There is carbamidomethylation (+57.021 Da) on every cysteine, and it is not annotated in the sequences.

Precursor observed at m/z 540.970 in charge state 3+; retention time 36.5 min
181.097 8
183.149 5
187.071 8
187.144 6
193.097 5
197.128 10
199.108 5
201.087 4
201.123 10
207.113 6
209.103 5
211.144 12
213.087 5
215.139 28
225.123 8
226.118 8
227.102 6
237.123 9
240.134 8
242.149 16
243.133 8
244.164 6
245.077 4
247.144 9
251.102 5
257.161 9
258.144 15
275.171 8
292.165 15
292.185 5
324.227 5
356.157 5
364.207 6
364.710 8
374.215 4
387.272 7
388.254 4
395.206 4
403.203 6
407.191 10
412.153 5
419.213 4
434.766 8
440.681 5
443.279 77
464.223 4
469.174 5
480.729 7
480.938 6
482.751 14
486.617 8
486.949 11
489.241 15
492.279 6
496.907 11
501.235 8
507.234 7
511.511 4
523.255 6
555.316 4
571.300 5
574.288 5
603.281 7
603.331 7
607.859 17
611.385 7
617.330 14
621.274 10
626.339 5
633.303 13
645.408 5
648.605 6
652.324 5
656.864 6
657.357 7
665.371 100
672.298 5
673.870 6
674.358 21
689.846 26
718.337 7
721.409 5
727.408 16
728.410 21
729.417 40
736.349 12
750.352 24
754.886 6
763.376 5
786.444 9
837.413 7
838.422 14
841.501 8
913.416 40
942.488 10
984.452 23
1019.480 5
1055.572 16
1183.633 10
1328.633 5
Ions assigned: y(4)++ 244.164; y(2)-H2O 257.161; y(2)-NH3 258.144; y(2) 275.171; b(2) 292.165; y(3) 388.254; b(3) 407.191; y(7)-NH3++ 434.766; y(7)++ 443.279; y(12)+++ 486.617; y(12)+++ isotope 486.949; y(8)-NH3++ 492.279; y(10)++ 607.859; b(10)++ 617.330; y(11)-NH3++ 656.864; y(11)++ 665.371; b(11)++ 673.870; b(6)-H2O 718.337; y(12)++ 729.417; b(6) 736.349
Leading candidate: YKDLTDLREVLQK (prob. 99%)
Bonds covered: 7 of 12
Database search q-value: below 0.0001
Species: Chaetomium thermophilum
Observed mass: 1619.888 Da

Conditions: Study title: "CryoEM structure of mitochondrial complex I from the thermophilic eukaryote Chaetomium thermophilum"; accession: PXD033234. The sample under study is from Thermochaetoides thermophila. Sample conditions: material: purified mitochondrial complex I. Peptides were generated by digestion with trypsin. The spectra come from Orbitrap Fusion Lumos, and fragmentation was by HCD.